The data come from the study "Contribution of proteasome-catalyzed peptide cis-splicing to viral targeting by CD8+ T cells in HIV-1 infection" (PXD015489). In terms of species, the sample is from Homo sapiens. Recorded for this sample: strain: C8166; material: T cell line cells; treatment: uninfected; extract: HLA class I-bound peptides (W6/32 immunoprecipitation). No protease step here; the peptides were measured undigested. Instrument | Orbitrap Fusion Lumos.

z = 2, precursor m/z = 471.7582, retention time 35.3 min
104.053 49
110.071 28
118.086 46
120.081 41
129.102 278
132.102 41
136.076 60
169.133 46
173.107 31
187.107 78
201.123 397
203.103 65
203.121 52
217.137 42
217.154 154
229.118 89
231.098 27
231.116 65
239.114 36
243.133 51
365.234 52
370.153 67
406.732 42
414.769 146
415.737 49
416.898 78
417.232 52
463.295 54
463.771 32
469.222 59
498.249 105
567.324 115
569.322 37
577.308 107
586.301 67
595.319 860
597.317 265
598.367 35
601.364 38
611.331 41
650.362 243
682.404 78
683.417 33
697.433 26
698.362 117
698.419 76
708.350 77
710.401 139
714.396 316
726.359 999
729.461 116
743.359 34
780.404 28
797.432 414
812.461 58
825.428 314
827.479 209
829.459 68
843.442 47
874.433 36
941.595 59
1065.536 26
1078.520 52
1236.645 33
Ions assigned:
M immonium 104.053
H immonium 110.071
y1 118.086
a2 201.123
internal MV-CO 203.121
y2 217.154
b2 229.118
internal MV 231.116
internal TH 239.114
y4²⁺ 243.133
internal THM 370.153
internal THMV 469.222
internal KTHM 498.249
a5 567.324
b5-H2O 577.308
y5 586.301
b5 595.319
a6 698.362
b6-H2O 708.350
y6 714.396
b6 726.359
a7 797.432
b7 825.428
y7 827.479
Interpretation: DLKTHMVV
Chance of being right: 99%
Theoretical neutral mass: 941.5004 Da; Mass error: +1.5 ppm; Explained intensity: 63%; Bonds covered: 7 of 7; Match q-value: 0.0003; Order not fixed by the main ion series: none